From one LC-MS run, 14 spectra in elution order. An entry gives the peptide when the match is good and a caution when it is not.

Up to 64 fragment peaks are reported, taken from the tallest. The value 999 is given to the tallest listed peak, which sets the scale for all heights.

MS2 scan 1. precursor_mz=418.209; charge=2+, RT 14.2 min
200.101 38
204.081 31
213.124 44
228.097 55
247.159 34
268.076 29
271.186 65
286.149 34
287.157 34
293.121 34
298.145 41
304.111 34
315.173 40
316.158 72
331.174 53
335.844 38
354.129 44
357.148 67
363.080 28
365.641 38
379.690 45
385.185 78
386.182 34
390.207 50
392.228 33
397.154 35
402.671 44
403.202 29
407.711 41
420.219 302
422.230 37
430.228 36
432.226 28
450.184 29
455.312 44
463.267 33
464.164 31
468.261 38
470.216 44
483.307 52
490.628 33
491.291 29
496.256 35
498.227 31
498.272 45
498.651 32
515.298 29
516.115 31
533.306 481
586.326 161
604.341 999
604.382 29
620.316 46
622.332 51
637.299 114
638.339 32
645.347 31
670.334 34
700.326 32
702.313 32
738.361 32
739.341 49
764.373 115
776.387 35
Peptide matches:
* AC(cam)ALSGTR: confident
Modified residues: carbamidomethylation on C2; Backbone bonds with an ion: 4 of 7; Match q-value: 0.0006; Organism: Caulobacter vibrioides
Peak annotations:
420.219 → y4
533.306 → y5
604.341 → y6
764.373 → y7
315.173 → y3-H2O
316.158 → y3-NH3
515.298 → y5-H2O
586.326 → y6-H2O
204.081 → a2

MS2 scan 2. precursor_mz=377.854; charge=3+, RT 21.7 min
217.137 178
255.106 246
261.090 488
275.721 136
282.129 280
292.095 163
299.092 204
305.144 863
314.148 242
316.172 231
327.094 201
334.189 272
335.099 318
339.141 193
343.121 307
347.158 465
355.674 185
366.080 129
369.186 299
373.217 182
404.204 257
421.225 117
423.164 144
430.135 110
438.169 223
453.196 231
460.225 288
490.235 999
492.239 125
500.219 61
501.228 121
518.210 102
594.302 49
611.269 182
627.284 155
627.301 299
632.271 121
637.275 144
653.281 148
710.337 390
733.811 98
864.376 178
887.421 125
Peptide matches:
* MLLM(ox)HSNNR: leaning
* M(ox)LLMHSNNR: doubtful
These differ only in where the modification sits.
Peak annotations for the leading candidate:
490.235 → y4
627.301 → y5
314.148 → y5^2+
887.421 → y7
305.144 → y5-H2O^2+
710.337 → y6-CH4SO
492.239 → y8-NH3^2+
217.137 → a2
339.141 → internal HSN

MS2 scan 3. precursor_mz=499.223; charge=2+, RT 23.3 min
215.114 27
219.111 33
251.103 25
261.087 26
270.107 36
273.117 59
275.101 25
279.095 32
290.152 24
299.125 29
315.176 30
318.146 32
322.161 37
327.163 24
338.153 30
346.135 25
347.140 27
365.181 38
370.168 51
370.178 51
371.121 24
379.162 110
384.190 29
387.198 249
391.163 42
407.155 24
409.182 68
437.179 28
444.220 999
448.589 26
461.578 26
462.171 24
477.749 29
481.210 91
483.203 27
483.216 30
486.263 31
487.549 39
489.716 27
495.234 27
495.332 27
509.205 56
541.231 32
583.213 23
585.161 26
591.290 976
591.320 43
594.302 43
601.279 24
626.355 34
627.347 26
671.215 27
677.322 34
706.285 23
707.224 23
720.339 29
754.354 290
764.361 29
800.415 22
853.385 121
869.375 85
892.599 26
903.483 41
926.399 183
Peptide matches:
* AGDYFGPDR: confident
Modified residues: none; Backbone bonds with an ion: 6 of 8; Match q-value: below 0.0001; Organism: Caulobacter vibrioides
Peak annotations:
387.198 → y3
444.220 → y4
591.290 → y5
754.354 → y6
869.375 → y7
926.399 → y8
407.155 → b4
273.117 → y2-NH3
370.168 → y3-NH3
379.162 → a4
270.107 → internal GPD

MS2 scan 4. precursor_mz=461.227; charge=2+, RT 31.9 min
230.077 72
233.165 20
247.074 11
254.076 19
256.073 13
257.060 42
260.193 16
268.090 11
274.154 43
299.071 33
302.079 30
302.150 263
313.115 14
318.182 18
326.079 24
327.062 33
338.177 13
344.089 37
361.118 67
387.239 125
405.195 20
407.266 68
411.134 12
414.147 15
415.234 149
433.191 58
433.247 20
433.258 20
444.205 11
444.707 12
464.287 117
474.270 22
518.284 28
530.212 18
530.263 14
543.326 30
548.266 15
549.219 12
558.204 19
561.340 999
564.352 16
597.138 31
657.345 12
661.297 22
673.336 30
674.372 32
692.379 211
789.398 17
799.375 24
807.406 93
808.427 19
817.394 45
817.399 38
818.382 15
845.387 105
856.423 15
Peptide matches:
* NDMPGFIK: confident
Modified residues: none; Backbone bonds with an ion: 5 of 7; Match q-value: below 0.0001; Organism: Caulobacter vibrioides
Peak annotations:
407.266 → y3
464.287 → y4
561.340 → y5
692.379 → y6
807.406 → y7
230.077 → b2
361.118 → b3
338.177 → y6-NH3^2+
789.398 → y7-H2O
344.089 → b3-NH3
247.074 → internal DM
302.150 → internal PGF
318.182 → internal GFI
415.234 → internal PGFI
433.191 → internal MPGF

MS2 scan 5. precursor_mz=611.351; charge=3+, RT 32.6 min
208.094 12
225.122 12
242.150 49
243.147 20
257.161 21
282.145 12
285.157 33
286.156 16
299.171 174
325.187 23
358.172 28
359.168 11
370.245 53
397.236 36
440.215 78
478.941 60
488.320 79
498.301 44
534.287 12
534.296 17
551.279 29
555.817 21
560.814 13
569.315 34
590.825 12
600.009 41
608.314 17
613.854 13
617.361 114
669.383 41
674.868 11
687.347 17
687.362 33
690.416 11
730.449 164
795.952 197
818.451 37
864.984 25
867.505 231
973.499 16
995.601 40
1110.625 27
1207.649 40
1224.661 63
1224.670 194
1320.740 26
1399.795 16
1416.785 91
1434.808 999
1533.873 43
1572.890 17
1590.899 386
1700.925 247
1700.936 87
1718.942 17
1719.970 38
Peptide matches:
* LQGVPINDKHIETIVR: confident
Modified residues: none; Backbone bonds with an ion: 12 of 15; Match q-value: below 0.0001; Organism: Caulobacter vibrioides
Peak annotations:
488.320 → y4
617.361 → y5
730.449 → y6
867.505 → y7
995.601 → y8
498.301 → y8^2+
1110.625 → y9
555.817 → y9^2+
1224.670 → y10
669.383 → y11^2+
1434.808 → y12
1533.873 → y13
1590.899 → y14
795.952 → y14^2+
1718.942 → y15
242.150 → b2
299.171 → b3
257.161 → y2-NH3
370.245 → y3-NH3
1207.649 → y10-NH3
1416.785 → y12-H2O
1572.890 → y14-H2O
1700.936 → y15-H2O
225.122 → b2-NH3
282.145 → b3-NH3
285.157 → internal QGV
325.187 → internal PIN
358.172 → internal NDK
440.215 → internal PIND

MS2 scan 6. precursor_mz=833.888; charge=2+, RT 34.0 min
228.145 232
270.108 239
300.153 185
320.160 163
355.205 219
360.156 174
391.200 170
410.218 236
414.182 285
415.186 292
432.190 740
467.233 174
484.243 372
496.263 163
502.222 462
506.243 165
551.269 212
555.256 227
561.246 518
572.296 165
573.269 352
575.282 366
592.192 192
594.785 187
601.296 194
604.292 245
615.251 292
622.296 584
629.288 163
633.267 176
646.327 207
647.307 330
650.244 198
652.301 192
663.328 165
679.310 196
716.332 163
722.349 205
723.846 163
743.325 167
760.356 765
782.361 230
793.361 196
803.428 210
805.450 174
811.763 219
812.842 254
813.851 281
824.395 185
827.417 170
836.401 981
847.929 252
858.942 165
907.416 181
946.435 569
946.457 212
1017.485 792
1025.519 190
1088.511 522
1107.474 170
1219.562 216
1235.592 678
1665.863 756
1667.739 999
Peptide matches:
* AMQTFAAWNANEGAGK: fairly confident
Modified residues: none; Backbone bonds with an ion: 7 of 15; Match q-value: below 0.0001; Organism: Caulobacter vibrioides
Peak annotations:
575.282 → y6
646.327 → y7
760.356 → y8
946.435 → y9
1017.485 → y10
1088.511 → y11
1235.592 → y12
432.190 → b4
907.416 → b8
629.288 → y7-NH3
743.325 → y8-NH3
723.846 → y14-H2O^2+
414.182 → b4-H2O
561.246 → b5-H2O
633.267 → b6-NH3
320.160 → internal TFA
391.200 → internal TFAA

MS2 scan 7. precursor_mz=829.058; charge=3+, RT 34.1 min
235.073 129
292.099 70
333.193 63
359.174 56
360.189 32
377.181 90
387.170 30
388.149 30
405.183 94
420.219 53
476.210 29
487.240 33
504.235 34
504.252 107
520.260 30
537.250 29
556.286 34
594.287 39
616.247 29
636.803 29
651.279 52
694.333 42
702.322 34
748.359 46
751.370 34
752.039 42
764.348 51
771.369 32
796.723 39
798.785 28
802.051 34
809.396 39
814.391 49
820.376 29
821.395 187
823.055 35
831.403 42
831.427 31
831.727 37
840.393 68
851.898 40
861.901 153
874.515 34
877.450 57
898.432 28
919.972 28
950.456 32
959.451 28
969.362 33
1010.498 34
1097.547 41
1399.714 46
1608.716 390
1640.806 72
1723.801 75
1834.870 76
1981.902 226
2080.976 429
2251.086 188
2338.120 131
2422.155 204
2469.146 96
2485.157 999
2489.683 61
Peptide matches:
* M(ox)SGLVM(ox)LLPHGYEGQGPEHSSAR: confident
Modified residues: oxidation on M1 and oxidation on M6; Backbone bonds with an ion: 12 of 22; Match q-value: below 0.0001; Organism: Caulobacter vibrioides
Peak annotations:
333.193 → y3
420.219 → y4
840.393 → y8
1608.716 → y15
1834.870 → y17
1981.902 → y18
2080.976 → y19
1097.547 → y20^2+
2251.086 → y21
2338.120 → y22
235.073 → b2
292.099 → b3
405.183 → b4
504.252 → b5
651.279 → b6
877.450 → b8
556.286 → b10^2+
851.898 → b16^2+
950.456 → y9-H2O
476.210 → y9-NH3^2+
504.235 → y10-H2O^2+
387.170 → b4-H2O
814.391 → b15-H2O^2+
823.055 → precursor-H2O^3+
2485.157 → precursor

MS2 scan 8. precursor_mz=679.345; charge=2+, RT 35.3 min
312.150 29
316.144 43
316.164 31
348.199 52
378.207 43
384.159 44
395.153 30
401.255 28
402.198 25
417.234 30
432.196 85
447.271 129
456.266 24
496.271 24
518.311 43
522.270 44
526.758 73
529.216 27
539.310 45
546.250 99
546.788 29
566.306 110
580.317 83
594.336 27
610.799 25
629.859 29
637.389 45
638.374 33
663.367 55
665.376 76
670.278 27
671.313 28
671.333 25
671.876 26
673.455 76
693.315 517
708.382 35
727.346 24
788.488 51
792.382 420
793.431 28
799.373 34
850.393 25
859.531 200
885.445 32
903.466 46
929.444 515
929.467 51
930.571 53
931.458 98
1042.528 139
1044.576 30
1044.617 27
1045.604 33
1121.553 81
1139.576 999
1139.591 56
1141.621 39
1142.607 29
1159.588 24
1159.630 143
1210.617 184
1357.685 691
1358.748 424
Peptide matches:
* FAPLHVFNPC(cam)R: confident
Modified residues: carbamidomethylation on C10; Backbone bonds with an ion: 8 of 10; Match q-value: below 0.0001; Organism: Caulobacter vibrioides
Peak annotations:
432.196 → y3
546.250 → y4
693.315 → y5
792.382 → y6
929.444 → y7
1042.528 → y8
1139.576 → y9
1210.617 → y10
316.164 → b3
566.306 → b5
665.376 → b6
529.216 → y4-NH3
1357.685 → precursor
447.271 → internal PLHV
594.336 → internal PLHVF
708.382 → internal PLHVFN

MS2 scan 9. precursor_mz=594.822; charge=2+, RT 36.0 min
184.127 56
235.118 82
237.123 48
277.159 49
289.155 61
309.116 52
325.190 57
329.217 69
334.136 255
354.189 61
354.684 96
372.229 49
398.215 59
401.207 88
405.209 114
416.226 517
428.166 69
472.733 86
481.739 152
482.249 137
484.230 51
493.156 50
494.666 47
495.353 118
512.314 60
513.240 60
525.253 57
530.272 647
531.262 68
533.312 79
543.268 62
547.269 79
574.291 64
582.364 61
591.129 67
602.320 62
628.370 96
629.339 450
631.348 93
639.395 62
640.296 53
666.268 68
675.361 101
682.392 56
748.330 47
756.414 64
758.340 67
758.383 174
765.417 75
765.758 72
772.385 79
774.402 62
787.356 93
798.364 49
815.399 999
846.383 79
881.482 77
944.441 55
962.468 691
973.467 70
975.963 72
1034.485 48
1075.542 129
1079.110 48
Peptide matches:
* LLFGEVNPSGR: confident
Modified residues: none; Backbone bonds with an ion: 7 of 10; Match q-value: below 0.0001; Organism: Caulobacter vibrioides
Peak annotations:
416.226 → y4
530.272 → y5
629.339 → y6
758.383 → y7
815.399 → y8
962.468 → y9
481.739 → y9^2+
1075.542 → y10
398.215 → y4-H2O
513.240 → y5-NH3
798.364 → y8-NH3
472.733 → y9-H2O^2+

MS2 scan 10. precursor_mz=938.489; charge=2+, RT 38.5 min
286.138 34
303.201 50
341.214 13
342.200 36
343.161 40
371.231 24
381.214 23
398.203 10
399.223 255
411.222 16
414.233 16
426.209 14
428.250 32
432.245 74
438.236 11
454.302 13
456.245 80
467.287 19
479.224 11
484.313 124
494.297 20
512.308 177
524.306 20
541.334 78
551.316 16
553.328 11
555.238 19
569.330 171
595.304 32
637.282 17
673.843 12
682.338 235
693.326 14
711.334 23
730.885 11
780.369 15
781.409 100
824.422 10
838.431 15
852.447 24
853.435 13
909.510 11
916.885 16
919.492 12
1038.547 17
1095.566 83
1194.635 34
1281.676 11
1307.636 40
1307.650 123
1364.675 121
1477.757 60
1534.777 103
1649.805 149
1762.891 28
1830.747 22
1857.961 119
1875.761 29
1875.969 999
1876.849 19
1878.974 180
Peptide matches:
* IIDGLGPDGVSAVSYEVGK: confident
Modified residues: none; Backbone bonds with an ion: 14 of 18; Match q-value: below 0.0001; Organism: Caulobacter vibrioides
Peak annotations:
303.201 → y3
432.245 → y4
595.304 → y5
682.338 → y6
852.447 → y8
1038.547 → y10
1307.650 → y13
1364.675 → y14
1477.757 → y15
1534.777 → y16
1649.805 → y17
1762.891 → y18
342.200 → b3
399.223 → b4
512.308 → b5
569.330 → b6
781.409 → b8
838.431 → b9
1095.566 → b12
1194.635 → b13
1281.676 → b14
414.233 → y4-H2O
381.214 → b4-H2O
494.297 → b5-H2O
551.316 → b6-H2O
919.492 → b10-H2O
371.231 → a4
484.313 → a5
541.334 → a6
1875.969 → precursor
286.138 → internal IDG
343.161 → internal DGLG

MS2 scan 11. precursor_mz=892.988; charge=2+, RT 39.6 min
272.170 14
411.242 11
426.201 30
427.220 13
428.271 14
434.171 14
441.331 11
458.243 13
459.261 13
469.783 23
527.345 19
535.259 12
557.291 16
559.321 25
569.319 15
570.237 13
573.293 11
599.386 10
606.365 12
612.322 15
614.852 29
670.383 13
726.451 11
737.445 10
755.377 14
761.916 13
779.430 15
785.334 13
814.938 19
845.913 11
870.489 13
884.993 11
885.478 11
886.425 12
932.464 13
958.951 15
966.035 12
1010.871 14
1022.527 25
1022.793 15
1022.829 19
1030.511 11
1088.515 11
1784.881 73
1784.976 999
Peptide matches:
* GVALSEITVC(cam)VLDRPR: fairly confident
Modified residues: carbamidomethylation on C10; Backbone bonds with an ion: 8 of 15; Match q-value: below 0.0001; Organism: Caulobacter vibrioides
Peak annotations:
272.170 → y2
428.271 → y3
614.852 → y10^2+
779.430 → y13^2+
814.938 → y14^2+
557.291 → b6
670.383 → b7
870.489 → b9
1030.511 → b10
411.242 → y3-NH3
737.445 → y6-H2O

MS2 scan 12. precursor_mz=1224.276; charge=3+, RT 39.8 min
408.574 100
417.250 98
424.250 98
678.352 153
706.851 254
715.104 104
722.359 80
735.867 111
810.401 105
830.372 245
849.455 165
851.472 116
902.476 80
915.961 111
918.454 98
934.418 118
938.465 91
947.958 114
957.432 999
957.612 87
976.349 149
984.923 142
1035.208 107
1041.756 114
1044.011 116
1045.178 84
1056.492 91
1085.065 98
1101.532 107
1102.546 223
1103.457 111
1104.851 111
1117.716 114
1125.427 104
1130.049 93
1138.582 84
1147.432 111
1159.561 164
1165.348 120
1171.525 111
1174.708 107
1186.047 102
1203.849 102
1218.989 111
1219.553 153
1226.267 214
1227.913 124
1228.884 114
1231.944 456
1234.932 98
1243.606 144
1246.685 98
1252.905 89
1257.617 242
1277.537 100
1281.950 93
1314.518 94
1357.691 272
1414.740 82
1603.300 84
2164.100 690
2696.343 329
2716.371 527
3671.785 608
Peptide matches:
* SSSPPELMGAPPPSTAPAQDGLLGGPVADASAQAQAQAK: tentative
Peak annotations:
417.250 → y4
902.476 → y9
1159.561 → y12
678.352 → y14^2+
706.851 → y15^2+
2164.100 → y23
1357.691 → y29^2+
957.432 → b10
2696.343 → y29-H2O

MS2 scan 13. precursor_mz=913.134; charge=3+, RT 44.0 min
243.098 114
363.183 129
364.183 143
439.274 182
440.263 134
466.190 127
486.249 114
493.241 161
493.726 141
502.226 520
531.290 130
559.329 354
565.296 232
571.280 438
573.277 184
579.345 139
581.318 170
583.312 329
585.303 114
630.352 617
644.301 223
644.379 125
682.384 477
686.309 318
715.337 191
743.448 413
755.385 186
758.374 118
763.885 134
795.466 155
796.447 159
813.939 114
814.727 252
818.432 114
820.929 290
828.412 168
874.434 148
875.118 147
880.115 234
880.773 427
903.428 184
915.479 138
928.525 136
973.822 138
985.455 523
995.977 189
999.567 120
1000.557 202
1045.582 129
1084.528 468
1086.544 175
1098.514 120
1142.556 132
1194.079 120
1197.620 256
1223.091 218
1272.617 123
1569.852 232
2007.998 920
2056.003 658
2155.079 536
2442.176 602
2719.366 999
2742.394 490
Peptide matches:
* VPVGTEVLEEDKETLIADLDHAGMR: fairly confident
Modified residues: none; Backbone bonds with an ion: 11 of 24; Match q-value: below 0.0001; Organism: Caulobacter vibrioides
Peak annotations:
363.183 → y3
571.280 → y5
686.309 → y6
985.455 → y9
2056.003 → y18
2155.079 → y19
1142.556 → y20^2+
2442.176 → y22
880.115 → y24^3+
583.312 → b6
682.384 → b7
795.466 → b8
763.885 → b14^2+
565.296 → b6-H2O
Further peaks fit a co-eluting peptide: VAFQLALGQALAAAPDDR, charge 2, m/z 913.99; its peaks: y4 502.226, b5 559.329, y6 644.301, y7 715.337, b7 743.448, b9 928.525, b10 999.567, y12 1197.620

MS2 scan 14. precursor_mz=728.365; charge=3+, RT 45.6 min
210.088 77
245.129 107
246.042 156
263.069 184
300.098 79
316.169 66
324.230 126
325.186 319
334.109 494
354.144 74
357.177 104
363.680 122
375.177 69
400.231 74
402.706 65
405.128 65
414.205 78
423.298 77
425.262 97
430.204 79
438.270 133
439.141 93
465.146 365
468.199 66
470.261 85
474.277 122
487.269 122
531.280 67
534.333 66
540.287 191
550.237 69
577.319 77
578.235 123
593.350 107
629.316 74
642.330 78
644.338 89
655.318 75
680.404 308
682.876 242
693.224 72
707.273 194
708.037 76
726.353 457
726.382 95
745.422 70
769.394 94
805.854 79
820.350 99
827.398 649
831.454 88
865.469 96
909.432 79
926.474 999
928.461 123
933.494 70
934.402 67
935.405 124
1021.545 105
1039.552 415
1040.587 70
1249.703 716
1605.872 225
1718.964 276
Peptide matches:
* DM(ox)AMLEINPLIVTADDHLR: confident
Modified residues: oxidation on M2; Backbone bonds with an ion: 14 of 18; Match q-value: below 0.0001; Organism: Caulobacter vibrioides
Peak annotations:
425.262 → y3
540.287 → y4
655.318 → y5
726.353 → y6
363.680 → y6^2+
827.398 → y7
414.205 → y7^2+
926.474 → y8
1039.552 → y9
1249.703 → y11
1605.872 → y14
1718.964 → y15
263.069 → b2
334.109 → b3
465.146 → b4
578.235 → b5
707.273 → b6
820.350 → b7
934.402 → b8
909.432 → y8-NH3
1021.545 → y9-H2O
550.237 → a5
316.169 → internal AML
324.230 → internal PLI
325.186 → internal INP
357.177 → internal EIN
423.298 → internal PLIV
438.270 → internal INPL
470.261 → internal LEIN

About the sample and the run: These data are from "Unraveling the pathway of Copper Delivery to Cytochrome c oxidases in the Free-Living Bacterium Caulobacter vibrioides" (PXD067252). The material is from Caulobacter vibrioides NA1000. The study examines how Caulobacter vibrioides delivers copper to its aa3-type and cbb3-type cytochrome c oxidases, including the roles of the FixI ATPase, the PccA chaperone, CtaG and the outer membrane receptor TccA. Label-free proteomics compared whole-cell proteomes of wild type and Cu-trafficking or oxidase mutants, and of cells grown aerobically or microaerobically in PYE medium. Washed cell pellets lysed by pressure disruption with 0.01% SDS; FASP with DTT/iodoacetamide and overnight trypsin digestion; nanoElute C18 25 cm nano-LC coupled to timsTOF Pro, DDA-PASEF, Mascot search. Sample conditions: strain: NA1000; material: whole cells. Protein digestion was performed with trypsin. Source instrument: timsTOF Pro.